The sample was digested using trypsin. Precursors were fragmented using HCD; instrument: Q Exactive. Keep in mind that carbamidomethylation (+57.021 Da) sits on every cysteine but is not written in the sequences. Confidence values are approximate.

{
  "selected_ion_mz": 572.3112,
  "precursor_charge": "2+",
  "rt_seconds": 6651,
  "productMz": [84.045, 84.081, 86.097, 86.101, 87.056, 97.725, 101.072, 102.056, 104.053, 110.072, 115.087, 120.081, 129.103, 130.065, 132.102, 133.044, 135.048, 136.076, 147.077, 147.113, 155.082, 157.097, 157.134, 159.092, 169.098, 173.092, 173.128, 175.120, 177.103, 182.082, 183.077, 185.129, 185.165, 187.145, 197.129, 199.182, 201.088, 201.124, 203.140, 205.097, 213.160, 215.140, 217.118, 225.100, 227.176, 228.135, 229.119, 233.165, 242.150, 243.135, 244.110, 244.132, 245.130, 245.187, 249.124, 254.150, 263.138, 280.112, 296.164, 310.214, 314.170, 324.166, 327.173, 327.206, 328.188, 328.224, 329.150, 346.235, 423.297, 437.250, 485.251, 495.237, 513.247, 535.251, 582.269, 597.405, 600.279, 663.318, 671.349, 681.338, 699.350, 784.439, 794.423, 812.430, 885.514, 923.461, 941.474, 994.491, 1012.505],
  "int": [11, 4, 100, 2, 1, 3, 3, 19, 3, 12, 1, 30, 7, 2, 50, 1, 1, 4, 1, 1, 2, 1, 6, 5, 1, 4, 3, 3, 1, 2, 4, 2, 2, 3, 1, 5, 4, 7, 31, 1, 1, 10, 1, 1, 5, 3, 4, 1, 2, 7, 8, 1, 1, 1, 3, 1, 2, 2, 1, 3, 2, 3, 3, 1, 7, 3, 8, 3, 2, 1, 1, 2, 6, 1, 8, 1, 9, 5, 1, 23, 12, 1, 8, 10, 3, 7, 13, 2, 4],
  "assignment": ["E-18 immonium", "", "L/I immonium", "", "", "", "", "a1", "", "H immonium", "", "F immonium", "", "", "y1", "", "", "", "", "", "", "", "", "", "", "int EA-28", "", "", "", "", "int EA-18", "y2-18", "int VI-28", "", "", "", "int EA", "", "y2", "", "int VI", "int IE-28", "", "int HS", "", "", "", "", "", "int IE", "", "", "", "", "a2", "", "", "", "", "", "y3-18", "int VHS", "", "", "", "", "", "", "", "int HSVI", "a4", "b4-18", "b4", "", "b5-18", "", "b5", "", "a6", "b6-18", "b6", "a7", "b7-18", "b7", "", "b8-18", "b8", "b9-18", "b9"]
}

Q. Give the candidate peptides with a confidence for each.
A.
1. EFVHSVIEAL | 99%

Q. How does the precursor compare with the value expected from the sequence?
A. Calculated m/z: 572.3059; error: +9.3 ppm.

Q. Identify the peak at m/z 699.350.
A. The ion at m/z 699.350 is b6, corresponding to the first 6 residues (EFVHSV), charge 1+.

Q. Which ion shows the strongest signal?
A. The peak at m/z 86.097 is the ion L/I immonium, which here means the immonium ion of leucine or isoleucine.

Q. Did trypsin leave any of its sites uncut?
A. None present.